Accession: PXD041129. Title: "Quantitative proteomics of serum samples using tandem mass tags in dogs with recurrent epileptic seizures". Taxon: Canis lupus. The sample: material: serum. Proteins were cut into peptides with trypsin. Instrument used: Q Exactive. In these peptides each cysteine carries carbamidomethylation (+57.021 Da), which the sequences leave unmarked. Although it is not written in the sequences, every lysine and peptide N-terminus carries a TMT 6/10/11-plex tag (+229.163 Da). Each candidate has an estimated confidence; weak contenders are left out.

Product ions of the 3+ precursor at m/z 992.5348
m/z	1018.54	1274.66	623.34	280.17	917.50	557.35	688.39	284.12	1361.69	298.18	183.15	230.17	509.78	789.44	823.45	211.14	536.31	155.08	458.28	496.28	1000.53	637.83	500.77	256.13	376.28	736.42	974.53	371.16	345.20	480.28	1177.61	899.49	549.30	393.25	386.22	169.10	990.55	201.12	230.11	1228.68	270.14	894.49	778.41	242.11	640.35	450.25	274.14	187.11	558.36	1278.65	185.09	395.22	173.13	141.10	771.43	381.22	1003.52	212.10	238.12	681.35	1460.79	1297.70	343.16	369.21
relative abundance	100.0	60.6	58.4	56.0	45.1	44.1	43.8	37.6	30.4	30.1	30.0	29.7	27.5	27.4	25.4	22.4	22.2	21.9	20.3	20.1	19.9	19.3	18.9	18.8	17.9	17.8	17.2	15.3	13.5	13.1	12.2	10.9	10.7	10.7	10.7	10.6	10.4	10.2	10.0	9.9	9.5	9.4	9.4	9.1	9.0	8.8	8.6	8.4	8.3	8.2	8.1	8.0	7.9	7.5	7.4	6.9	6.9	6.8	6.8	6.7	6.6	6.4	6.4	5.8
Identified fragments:
mz,ion
141.10,internal-PA-CO
155.08,internal-PG
169.10,internal-PA
173.13,internal-LS-CO
183.15,internal-PL-CO
185.09,internal-SP
187.11,internal-SV
201.12,internal-LS
211.14,internal-PL
212.10,internal-TQ-H2O
230.11,internal-TQ
230.17,whole tag
238.12,internal-PAS-H2O
242.11,internal-SPG
256.13,internal-PAS
274.14,internal-SVS
280.17,internal-PLS-H2O
284.12,internal-PGE
298.18,internal-PLS
345.20,b1
369.21,internal-PASI
371.16,internal-SPGE
376.28,y1
458.28,b2
496.28,y7²⁺
536.31,y2
557.35,b3
623.34,y3
637.83,y10²⁺
681.35,y11²⁺
688.39,b4
736.42,y4
771.43,b5-H2O
789.44,b5
823.45,y5
894.49,y6
899.49,b6-H2O
917.50,b6
990.55,a7
1000.53,b7-H2O
1018.54,b7
1177.61,y9
1228.68,b9
1274.66,y10
1297.70,b10-H2O
1361.69,y11
Putative IDs:
1. DIVMTQTPLSLSVSPGEPASISCK [high, 99%]
Molecular formula: C123[13C]8H221N29[15N]2O42S2
Precursor error: +2.2 ppm
Matched intensity: 84%
Cleavages seen: 18 of 23
Neutral mass: 2974.583 Da
Order taken from the database: P8-L9, S10-V13, G16-E17